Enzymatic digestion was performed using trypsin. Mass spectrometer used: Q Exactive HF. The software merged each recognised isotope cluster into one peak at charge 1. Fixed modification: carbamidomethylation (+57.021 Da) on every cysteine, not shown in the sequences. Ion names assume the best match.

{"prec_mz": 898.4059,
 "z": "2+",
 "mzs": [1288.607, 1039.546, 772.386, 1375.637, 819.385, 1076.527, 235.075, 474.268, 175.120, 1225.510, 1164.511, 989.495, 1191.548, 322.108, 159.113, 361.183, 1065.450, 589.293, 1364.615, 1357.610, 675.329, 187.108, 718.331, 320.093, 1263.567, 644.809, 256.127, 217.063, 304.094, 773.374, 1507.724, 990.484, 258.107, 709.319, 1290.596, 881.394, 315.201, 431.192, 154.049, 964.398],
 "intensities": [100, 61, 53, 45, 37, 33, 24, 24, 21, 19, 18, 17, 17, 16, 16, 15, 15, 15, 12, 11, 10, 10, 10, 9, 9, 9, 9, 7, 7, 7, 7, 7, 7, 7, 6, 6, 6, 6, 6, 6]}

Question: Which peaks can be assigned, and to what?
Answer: y1+ = 175.120, y3+ = 361.183, y4+ = 474.268, y5+ = 589.293, y6+ = 718.331, y7+ = 819.385, y9+ = 989.495, y10+ = 1076.527, y11+ = 1191.548, y12+ = 1288.607, y12++ = 644.809, y13+ = 1375.637, b2+ = 187.108, y13-H2O+ = 1357.610, b3-H2O+ = 256.127, a2+ = 159.113, internal-SM[Oxidation]-H2O = 217.063, internal-SM[Oxidation] = 235.075, internal-SM[Oxidation]S = 322.108

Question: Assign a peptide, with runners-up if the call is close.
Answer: SVSM[Oxidation]SPDSGITEDLGER, probability 99%

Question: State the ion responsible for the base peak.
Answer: The peak at m/z 1288.607 belongs to y12+, i.e. the last 12 residues (PDSGITEDLGER), charge 1+.

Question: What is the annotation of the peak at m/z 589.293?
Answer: At m/z 589.293: y5+, corresponding to the last 5 residues (DLGER), charge 1+.

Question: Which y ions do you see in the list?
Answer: y1, y3, y4, y5, y6, y7, y9, y10, y11, y12 and y13.

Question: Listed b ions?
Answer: b2.